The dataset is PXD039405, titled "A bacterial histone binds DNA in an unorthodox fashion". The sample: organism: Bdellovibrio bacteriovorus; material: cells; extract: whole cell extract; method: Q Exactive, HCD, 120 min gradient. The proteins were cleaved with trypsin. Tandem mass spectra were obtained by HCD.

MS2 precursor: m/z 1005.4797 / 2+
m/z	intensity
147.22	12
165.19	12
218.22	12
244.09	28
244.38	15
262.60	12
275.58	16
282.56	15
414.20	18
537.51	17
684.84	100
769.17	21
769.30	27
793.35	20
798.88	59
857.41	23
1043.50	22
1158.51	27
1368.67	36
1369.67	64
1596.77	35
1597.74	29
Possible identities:
  GLQDPMPIDHIDAETTEK, probability 0.90
Modifications: none
Calculated monoisotopic mass: 2008.9412 Da
Error: +1.8 ppm
Bonds covered: 5 of 17
Neutral mass: 2008.945 Da
Residues the ladder does not order: G1-D4, P5-M6, P7-I8, H10-I11, D12-K18
Interpreted peaks:
147.22	12	?
165.19	12	?
218.22	12	?
244.09	28	internal QD
244.38	15	?
262.60	12	?
275.58	16	?
282.56	15	?
414.20	18	b(4)
537.51	17	?
684.84	100	y(12)(2+)
769.17	21	?
769.30	27	?
793.35	20	y(7)
798.88	59	y(14)(2+)
857.41	23	?
1043.50	22	y(9)
1158.51	27	y(10)
1368.67	36	y(12)
1369.67	64	?
1596.77	35	y(14)
1597.74	29	?